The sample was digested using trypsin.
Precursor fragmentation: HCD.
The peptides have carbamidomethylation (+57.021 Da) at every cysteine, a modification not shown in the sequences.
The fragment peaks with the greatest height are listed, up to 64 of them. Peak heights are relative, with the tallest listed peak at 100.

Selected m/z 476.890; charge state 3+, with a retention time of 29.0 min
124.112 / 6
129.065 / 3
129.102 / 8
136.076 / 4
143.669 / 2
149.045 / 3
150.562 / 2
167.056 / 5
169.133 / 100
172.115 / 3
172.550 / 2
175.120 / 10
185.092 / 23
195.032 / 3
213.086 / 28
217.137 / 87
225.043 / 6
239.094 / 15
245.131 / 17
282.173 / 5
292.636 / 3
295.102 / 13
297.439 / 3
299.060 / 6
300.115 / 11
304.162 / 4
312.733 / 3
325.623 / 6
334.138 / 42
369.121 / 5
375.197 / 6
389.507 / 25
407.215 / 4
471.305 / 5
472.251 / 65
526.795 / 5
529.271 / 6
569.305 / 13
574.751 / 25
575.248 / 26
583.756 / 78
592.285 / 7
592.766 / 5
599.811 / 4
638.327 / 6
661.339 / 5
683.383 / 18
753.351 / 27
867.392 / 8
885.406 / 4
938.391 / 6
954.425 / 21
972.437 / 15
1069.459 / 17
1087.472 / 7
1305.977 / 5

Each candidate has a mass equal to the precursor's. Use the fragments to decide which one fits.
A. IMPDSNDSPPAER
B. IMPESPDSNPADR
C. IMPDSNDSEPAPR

Option A.

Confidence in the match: fairly high
Fragment assignments: y1 (175.120), internal SP (185.092), internal PD (213.086), a2 (217.137), b2 (245.131), y2 (304.162), y3 (375.197), y4 (472.251), y5 (569.305), y11-H2O(2+) (583.756), y11(2+) (592.766), y6-H2O (638.327), y7-H2O (753.351), y8-H2O (867.392), y8 (885.406), y9-H2O (954.425), y9 (972.437), y10-H2O (1069.459), y10 (1087.472)